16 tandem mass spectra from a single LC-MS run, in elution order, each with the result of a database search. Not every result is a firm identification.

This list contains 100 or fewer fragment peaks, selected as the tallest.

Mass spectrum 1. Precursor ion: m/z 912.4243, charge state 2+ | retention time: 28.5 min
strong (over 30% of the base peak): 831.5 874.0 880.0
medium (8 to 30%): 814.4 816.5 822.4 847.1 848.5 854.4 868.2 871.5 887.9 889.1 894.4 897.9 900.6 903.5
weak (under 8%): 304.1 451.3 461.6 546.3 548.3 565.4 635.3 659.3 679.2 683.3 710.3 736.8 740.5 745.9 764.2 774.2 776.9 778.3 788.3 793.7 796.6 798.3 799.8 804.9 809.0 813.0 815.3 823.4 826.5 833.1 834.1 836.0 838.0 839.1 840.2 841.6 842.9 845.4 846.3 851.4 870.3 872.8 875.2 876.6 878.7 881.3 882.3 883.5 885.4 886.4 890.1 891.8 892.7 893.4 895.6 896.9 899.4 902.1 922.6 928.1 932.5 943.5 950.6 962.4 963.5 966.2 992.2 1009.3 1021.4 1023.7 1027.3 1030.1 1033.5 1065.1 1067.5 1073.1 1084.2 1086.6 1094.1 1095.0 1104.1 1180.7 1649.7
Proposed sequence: [TMTpro]-TGTAEM[Oxidation]SS[Phospho]ILEER
How sure: 60%
Next best: [TMTpro]-TGTAEM[Oxidation]S[Phospho]SILEER [25%]; [TMTpro]-TGT[Phospho]AEM[Oxidation]SSILEER [5%]; anything else [10%]
The site of the modification is ambiguous.
Peak identities (first sequence): {"894.4": "b(6)-17", "903.5": "parent-18^2", "659.3": "y(5)", "1180.7": "b(9)-98", "1067.5": "b(8)-98", "1649.7": "b(12)", "893.4": "b(6)-18", "635.3": "b(4)", "962.4": "y(8)-98", "304.1": "y(2)"}

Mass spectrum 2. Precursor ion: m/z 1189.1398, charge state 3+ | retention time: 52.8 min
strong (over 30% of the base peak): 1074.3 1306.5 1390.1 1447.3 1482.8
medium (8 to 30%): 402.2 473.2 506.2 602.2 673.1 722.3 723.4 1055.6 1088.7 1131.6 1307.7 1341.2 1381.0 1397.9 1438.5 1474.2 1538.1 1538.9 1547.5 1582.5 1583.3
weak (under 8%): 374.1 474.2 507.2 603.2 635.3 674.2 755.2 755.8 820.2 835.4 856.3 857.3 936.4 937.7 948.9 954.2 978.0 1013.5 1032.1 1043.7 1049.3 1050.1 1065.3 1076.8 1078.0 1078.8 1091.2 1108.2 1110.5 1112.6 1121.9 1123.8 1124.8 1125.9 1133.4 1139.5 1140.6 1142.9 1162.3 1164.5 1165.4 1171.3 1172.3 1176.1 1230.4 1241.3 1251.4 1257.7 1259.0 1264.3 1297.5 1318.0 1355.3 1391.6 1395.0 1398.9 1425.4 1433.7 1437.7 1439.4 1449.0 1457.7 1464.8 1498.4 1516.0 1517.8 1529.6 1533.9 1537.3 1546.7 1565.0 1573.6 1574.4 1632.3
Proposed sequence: unidentified

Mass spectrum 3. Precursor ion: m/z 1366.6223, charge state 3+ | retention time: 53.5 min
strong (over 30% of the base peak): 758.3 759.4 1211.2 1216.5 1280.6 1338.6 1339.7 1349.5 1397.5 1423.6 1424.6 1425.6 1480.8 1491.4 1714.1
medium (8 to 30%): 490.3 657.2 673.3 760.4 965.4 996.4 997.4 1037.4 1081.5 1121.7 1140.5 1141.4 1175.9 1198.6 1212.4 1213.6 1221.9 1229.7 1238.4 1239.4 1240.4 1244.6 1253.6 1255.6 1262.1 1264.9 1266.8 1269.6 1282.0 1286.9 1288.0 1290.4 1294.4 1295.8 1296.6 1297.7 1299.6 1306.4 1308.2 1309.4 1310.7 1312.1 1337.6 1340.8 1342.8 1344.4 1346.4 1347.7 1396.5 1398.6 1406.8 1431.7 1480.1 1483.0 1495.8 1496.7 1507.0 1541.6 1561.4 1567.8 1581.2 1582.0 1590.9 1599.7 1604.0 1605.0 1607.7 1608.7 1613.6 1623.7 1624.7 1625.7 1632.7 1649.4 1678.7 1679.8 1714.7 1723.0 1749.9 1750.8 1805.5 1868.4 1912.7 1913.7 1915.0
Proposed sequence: [TMTpro]-GQPGSAYDGTGQPSAAYLSM[Oxidation]SQGAVANANST[Phospho]PPPYER
How sure: 65%
Next best: [TMTpro]-GQPGSAYDGTGQPSAAYLSM[Oxidation]SQGAVANANS[Phospho]TPPPYER [30%]
The site of the modification is ambiguous.
Peak identities (first sequence): {"758.3": "y(6)", "1423.6": "b(12)", "1397.5": "y(13)-98", "1480.8": "y(28)^2", "1280.6": "y(24)-18^2", "1495.8": "y(13)", "1496.7": "y(13) 13C", "1396.5": "y(12)", "1679.8": "b(15) 13C", "1678.7": "b(15)", "1608.7": "b(14) 13C", "1266.8": "b(23)^2", "1749.9": "b(16)", "1398.6": "y(13)-98 13C", "1623.7": "y(15)", "1624.7": "y(15) 13C", "1342.8": "b(25)-18^2", "1140.5": "y(9)", "1607.7": "b(14)", "965.4": "b(7)", "1238.4": "b(10) or b(22)^2", "490.3": "b(2)", "1599.7": "y(31)-98^2"}

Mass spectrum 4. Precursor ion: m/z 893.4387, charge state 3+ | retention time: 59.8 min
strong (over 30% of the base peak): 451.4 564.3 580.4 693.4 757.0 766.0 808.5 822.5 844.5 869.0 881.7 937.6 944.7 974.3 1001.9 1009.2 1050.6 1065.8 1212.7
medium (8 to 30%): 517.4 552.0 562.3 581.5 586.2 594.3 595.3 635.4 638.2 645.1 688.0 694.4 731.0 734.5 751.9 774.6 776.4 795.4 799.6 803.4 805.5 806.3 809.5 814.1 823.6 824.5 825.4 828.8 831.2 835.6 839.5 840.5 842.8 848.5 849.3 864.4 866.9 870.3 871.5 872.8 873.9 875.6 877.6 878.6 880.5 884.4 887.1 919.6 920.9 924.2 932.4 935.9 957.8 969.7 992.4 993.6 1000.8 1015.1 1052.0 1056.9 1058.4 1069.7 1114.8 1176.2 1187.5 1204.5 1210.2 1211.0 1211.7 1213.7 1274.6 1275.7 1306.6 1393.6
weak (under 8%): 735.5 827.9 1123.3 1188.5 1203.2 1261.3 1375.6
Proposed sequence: [TMTpro]-GSDAVS[Phospho]ETSSVSHIEDLEK[TMTpro]
How sure: 60%
Next best: [TMTpro]-GSDAVSETS[Phospho]SVSHIEDLEK[TMTpro] [20%]; [TMTpro]-GSDAVSET[Phospho]SSVSHIEDLEK[TMTpro] [15%]
The site of the modification is ambiguous.
Peak identities (first sequence): {"937.6": "y(5)", "944.7": "b(16)-98^2", "822.5": "b(14)-98^2", "1065.8": "b(18)-98^2", "1009.2": "y(16)-98^2", "766.0": "b(13)-98^2", "693.4": "y(3)", "451.4": "y(1)", "1050.6": "y(6)", "808.5": "y(4)", "580.4": "y(2)", "564.3": "b(3)", "935.9": "b(15)^2", "871.5": "b(14)^2", "993.6": "b(16)^2", "1114.8": "b(18)^2", "919.6": "y(5)-18", "887.1": "b(15)-98^2", "1274.6": "y(8)", "803.4": "b(6)-98", "694.4": "y(3) 13C", "734.5": "b(5)", "1306.6": "b(11)-98", "774.6": "y(11)^2", "809.5": "y(4) 13C", "635.4": "b(4)", "731.0": "y(10)^2", "562.3": "y(2)-18", "1275.7": "y(8) 13C", "581.5": "y(2) 13C", "735.5": "b(5) 13C"}

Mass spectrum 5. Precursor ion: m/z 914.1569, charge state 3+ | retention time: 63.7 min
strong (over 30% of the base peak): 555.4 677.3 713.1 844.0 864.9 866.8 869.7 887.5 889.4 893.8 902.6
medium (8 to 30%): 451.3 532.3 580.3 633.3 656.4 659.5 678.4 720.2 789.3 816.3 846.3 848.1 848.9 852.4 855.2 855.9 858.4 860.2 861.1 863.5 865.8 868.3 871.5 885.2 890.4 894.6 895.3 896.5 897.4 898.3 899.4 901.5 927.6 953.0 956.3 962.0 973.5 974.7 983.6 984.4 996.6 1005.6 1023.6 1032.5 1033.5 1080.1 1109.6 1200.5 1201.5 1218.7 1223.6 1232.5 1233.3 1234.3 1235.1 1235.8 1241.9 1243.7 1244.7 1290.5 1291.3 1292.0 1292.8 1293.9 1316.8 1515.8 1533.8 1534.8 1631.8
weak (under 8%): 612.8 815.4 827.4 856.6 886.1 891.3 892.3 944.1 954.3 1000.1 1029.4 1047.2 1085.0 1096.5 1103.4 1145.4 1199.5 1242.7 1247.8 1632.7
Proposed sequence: [TMTpro]-NLTSS[Phospho]SLNDISDK[TMTpro]PEK[TMTpro]
How sure: 75%
Next best: [TMTpro]-NLTS[Phospho]SSLNDISDK[TMTpro]PEK[TMTpro] [15%]; [TMTpro]-NLTSSS[Phospho]LNDISDK[TMTpro]PEK[TMTpro] [10%]
The site of the modification is ambiguous.
Peak identities (first sequence): {"555.4": "y(4)^2", "713.1": "y(7)^2", "677.3": "y(3)", "887.5": "b(5)", "983.6": "b(13)-98^2", "1032.5": "b(13)^2 or b(14)-98^2", "451.3": "y(1)", "927.6": "y(11)^2", "816.3": "b(12)^2", "633.3": "b(3)", "1218.7": "b(9)-98", "580.3": "y(2)", "1631.8": "b(12)", "532.3": "b(2)", "1201.5": "b(8)", "1109.6": "y(4)", "1533.8": "b(12)-98", "678.4": "y(3) 13C", "1005.6": "y(13)-98^2", "1534.8": "b(12)-98 13C", "1316.8": "b(9)", "1632.7": "b(12) 13C", "1145.4": "b(15)^2", "827.4": "y(9)^2"}

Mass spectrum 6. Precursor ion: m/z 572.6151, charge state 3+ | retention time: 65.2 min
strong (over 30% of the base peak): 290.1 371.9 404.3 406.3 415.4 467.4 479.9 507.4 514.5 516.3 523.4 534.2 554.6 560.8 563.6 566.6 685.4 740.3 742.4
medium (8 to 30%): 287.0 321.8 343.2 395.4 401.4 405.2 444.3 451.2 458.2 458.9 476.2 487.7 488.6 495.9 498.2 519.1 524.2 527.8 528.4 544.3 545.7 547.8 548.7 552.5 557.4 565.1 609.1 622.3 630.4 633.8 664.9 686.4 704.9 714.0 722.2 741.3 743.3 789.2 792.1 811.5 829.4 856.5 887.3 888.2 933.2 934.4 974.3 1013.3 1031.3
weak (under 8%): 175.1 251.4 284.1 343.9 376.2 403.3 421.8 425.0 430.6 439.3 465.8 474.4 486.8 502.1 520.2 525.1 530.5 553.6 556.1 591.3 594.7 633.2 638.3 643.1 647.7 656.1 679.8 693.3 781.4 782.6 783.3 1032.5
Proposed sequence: [TMTpro]-VPAIGSFS[Phospho]PGEDR
How sure: 99%
Peak identities: {"479.9": "b(7)-18^2", "516.3": "y(9)^2", "685.4": "b(4)", "740.3": "y(6)", "404.3": "b(1)", "523.4": "b(8)-98^2", "467.4": "y(9)-98^2", "406.3": "b(6)-18^2", "742.4": "b(5)", "415.4": "b(6)^2", "566.6": "parent-18^3", "290.1": "y(2)", "811.5": "b(6)-18", "444.3": "y(7)^2", "487.7": "y(8)^2", "741.3": "y(6) 13C", "686.4": "b(4) 13C", "887.3": "y(7)", "1031.3": "y(9)", "743.3": "b(5) 13C", "664.9": "b(11)-98^2", "544.3": "a(3)", "714.0": "b(11)^2", "395.4": "y(7)-98^2", "458.2": "y(4)-18", "321.8": "y(6)-98^2", "974.3": "y(8)", "476.2": "y(4)", "888.2": "y(7) 13C", "405.2": "b(1) 13C", "704.9": "b(11)-18^2", "175.1": "y(1)", "1032.5": "y(9) 13C", "376.2": "a(1)"}

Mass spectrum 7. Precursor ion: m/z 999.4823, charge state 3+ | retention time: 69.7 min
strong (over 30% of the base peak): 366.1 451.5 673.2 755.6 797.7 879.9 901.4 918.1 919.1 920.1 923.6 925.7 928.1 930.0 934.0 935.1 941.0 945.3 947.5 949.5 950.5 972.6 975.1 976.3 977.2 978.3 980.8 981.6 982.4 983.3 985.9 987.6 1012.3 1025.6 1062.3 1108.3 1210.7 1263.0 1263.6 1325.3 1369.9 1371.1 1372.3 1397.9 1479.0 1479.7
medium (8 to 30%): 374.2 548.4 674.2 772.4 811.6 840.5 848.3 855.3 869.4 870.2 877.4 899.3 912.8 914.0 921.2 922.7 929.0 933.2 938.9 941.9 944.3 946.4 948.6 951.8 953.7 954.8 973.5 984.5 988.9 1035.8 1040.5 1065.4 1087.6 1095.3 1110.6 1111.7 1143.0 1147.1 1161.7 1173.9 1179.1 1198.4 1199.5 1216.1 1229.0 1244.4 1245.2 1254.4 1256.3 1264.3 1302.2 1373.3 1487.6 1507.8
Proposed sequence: none found

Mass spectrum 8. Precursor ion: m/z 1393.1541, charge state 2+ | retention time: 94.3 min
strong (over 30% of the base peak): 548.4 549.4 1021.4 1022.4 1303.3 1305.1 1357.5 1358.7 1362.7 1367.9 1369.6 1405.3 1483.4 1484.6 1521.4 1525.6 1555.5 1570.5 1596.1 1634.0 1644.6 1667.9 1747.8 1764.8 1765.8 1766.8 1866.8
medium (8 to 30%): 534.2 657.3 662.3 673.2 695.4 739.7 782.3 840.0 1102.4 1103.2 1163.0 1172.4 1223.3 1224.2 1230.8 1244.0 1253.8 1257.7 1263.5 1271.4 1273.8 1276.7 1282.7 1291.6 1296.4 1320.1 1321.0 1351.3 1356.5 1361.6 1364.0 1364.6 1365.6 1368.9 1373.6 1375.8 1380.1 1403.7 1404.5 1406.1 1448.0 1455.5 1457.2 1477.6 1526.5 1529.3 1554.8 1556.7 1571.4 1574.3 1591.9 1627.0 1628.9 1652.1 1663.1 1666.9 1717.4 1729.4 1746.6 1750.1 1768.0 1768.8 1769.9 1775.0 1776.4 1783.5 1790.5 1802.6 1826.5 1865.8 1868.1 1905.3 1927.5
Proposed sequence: [Acetyl]-SLQYGAEETPLAGS[Phospho]YGAADSFPK[TMTpro]
How sure: 95%
Peak identities: {"548.4": "y(2)", "1021.4": "b(9)", "1667.9": "y(13)", "1764.8": "y(14)", "1022.4": "b(9) 13C", "549.4": "y(2) 13C", "662.3": "b(6)", "1554.8": "y(12)", "782.3": "y(4)", "1666.9": "y(14)-98", "1865.8": "y(15)", "1746.6": "b(16)", "695.4": "y(3)", "534.2": "b(4)"}

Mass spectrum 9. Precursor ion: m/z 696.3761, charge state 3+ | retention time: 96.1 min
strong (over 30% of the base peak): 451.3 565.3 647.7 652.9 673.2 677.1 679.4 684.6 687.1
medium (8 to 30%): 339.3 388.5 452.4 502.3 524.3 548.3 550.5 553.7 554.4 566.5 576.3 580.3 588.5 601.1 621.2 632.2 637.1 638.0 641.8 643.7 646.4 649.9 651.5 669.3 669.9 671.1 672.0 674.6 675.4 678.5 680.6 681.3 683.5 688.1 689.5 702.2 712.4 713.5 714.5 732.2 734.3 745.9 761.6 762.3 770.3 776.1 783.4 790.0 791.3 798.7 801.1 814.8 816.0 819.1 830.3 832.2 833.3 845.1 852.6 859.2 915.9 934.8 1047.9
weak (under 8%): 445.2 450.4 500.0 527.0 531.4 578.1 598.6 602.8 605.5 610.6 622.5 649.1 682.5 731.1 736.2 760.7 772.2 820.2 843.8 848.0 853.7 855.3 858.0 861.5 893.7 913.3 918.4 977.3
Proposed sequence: [TMTpro]-EELEELQEAFNK[TMTpro]
How sure: 90%
Peak identities: {"652.9": "b(8)^2", "451.3": "y(1)", "679.4": "b(9)-18^2", "565.3": "y(2)", "712.4": "y(3)", "524.3": "b(6)^2", "548.3": "y(2)-17", "588.5": "b(7)^2", "783.4": "y(4)", "641.8": "y(8)^2", "452.4": "y(1) 13C", "566.5": "y(2) 13C", "713.5": "y(3) 13C"}

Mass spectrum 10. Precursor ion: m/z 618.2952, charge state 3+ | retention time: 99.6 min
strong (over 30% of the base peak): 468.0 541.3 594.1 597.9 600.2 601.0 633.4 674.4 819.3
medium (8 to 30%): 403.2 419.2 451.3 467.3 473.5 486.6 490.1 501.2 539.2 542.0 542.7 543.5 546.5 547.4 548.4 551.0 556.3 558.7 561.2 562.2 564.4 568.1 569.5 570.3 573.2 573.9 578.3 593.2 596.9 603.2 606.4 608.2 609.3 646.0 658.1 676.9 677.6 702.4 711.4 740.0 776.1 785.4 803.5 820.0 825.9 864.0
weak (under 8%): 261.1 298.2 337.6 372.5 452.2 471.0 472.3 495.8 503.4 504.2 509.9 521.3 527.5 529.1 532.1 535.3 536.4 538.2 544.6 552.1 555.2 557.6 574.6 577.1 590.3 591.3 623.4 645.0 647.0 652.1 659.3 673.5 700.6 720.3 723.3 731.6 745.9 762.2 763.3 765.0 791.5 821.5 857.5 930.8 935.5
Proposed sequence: [TMTpro]-AAVQMEFLASSES[Phospho]V
How sure: 55%
Next best: [TMTpro]-AAVQMEFLASS[Phospho]ESV [35%]
The site of the modification is ambiguous.
Peak identities (first sequence): {"633.4": "b(9)^2", "597.9": "b(8)^2", "541.3": "b(7)^2", "468.0": "b(6)^2", "674.4": "b(4)", "819.3": "b(13)-98^2", "546.5": "b(3)", "403.2": "y(4)-98", "676.9": "b(10)^2", "490.1": "y(5)-98", "501.2": "y(4)"}

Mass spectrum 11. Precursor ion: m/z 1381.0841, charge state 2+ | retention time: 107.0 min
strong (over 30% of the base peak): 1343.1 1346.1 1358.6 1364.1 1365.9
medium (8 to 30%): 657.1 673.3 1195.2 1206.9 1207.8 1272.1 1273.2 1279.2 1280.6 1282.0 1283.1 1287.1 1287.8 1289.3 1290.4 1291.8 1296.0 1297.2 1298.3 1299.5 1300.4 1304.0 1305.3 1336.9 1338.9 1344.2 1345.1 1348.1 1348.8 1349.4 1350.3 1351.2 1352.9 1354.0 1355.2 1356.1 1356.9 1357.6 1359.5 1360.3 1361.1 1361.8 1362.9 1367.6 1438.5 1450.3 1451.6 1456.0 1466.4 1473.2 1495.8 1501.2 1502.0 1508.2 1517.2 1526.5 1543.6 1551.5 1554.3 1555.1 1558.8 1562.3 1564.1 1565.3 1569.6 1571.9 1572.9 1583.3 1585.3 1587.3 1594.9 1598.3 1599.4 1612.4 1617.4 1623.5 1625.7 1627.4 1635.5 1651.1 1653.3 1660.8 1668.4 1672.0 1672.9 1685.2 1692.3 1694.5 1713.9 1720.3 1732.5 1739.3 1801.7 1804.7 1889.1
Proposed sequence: no peptide assigned

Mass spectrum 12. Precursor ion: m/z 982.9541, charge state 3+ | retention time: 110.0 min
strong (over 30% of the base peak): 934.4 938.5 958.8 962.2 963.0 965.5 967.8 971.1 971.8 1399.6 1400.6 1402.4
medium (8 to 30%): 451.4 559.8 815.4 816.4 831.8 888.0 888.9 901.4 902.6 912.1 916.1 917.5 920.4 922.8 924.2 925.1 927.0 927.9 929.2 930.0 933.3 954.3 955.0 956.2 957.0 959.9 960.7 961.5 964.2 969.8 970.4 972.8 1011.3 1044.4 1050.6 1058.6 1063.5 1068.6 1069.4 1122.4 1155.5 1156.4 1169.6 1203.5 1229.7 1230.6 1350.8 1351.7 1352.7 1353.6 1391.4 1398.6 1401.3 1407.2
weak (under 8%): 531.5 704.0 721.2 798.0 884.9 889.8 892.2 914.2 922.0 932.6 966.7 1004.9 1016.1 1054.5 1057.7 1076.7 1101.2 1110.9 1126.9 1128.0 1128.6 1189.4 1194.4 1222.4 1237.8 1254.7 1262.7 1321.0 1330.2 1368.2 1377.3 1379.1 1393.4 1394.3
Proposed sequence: no confident match

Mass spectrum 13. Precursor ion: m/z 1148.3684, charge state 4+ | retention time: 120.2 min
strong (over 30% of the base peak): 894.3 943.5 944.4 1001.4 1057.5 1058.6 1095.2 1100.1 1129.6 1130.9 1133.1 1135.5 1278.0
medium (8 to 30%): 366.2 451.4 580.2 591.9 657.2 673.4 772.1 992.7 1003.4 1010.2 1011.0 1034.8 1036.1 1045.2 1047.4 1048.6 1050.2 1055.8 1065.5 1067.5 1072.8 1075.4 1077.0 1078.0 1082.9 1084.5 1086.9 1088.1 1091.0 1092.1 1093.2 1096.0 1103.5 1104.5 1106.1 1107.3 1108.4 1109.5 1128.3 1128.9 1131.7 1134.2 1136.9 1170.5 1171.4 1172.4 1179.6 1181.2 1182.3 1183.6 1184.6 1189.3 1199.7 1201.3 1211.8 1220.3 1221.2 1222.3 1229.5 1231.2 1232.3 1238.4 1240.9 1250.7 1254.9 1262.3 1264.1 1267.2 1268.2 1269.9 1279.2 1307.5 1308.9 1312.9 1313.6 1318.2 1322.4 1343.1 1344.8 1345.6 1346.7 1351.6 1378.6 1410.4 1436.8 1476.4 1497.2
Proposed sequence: no peptide assigned

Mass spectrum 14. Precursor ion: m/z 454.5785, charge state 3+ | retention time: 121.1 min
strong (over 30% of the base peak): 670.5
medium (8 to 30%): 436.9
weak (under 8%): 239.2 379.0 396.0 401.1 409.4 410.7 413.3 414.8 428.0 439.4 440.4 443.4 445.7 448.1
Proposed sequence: none found

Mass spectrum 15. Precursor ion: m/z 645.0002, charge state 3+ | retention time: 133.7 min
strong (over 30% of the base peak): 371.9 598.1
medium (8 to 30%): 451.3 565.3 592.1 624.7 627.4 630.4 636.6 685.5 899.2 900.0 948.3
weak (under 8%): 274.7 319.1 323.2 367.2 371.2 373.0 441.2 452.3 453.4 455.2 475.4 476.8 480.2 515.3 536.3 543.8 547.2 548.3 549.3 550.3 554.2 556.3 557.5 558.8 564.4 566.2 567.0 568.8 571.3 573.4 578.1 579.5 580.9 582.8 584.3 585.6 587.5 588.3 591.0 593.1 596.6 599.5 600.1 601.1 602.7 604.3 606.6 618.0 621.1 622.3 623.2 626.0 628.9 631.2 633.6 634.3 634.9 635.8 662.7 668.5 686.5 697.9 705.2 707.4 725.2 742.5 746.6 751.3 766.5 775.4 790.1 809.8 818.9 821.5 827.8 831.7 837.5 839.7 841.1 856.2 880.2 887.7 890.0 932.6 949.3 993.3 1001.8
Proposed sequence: none found

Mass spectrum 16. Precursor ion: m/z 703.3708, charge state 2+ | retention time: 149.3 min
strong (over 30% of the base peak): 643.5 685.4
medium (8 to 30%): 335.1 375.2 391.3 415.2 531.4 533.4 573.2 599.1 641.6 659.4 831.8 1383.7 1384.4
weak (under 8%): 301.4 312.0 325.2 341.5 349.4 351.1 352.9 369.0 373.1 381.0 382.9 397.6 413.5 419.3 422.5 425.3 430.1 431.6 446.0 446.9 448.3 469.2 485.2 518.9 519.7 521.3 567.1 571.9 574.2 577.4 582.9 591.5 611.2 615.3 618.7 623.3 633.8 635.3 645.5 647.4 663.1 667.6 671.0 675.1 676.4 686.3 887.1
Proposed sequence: unknown

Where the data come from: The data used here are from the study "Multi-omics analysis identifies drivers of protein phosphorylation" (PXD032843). The origin of the sample is Mus musculus. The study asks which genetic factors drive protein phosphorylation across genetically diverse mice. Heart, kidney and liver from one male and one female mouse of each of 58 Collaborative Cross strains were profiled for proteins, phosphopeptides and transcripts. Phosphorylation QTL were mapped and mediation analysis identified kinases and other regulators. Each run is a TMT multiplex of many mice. Experimental condition: strain: Collaborative Cross strains (mixed in multiplex); material: kidney; treatment: fasted 6 hours; extract: Fe-NTA phosphopeptide enrichment; multiplexed samples: male and female mice of 58 Collaborative Cross strains plus pooled reference. Peptides were produced with trypsin as the protease. Acquired with CID fragmentation. The fragment scans are low resolution (about ±0.5 m/z).